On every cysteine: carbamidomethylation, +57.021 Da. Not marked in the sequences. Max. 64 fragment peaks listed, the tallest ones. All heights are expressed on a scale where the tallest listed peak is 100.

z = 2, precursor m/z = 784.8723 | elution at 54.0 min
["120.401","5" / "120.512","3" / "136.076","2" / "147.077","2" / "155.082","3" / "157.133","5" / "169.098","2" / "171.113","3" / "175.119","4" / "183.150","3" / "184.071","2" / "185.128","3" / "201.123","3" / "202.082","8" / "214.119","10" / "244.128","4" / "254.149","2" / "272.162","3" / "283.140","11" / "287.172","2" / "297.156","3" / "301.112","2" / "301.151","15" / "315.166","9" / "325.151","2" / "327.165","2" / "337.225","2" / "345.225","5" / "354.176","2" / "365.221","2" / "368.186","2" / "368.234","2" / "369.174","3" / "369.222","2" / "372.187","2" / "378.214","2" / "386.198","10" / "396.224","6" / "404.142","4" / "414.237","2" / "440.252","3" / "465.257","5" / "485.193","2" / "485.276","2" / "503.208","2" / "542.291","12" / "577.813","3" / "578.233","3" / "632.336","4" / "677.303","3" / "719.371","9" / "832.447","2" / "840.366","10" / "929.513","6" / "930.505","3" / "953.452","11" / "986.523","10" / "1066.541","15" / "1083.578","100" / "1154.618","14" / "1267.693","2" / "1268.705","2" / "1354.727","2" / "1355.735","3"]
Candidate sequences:
1. SNSDVIIYVGCGER: 0.99
Modified residues: only the fixed ones; Monoisotopic mass: 1567.7301 Da; Share of listed intensity explained: 17%; Backbone bonds with an ion: 8 of 13; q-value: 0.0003; Organism: Homo sapiens; Neutral mass: 1567.730 Da; Termini: one end was not made by the enzyme; Residues whose order the peaks leave open: S1-N2, S3-D4, G10-E13
Matched peaks:
imm. Y: 136.076
y1: 175.119
b2-H2O: 184.071
b2: 202.082
b4: 404.142
b5: 503.208
y5: 578.233
y6: 677.303
y7: 840.366
y8: 953.452
y9: 1066.541

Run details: The specimen is from Homo sapiens. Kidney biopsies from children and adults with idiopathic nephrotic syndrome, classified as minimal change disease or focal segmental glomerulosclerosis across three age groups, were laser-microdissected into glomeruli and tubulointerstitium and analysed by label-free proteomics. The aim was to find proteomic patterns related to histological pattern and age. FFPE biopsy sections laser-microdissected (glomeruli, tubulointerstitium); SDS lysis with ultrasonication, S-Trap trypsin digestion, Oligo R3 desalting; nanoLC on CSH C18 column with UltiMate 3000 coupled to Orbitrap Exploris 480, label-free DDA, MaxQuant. Recorded for this sample: material: laser-microdissected kidney biopsy tissue (FFPE); clinical group: idiopathic nephrotic syndrome. Enzyme used for proteolysis: trypsin. MS instrument: Orbitrap Exploris 480 | fragmentation: HCD.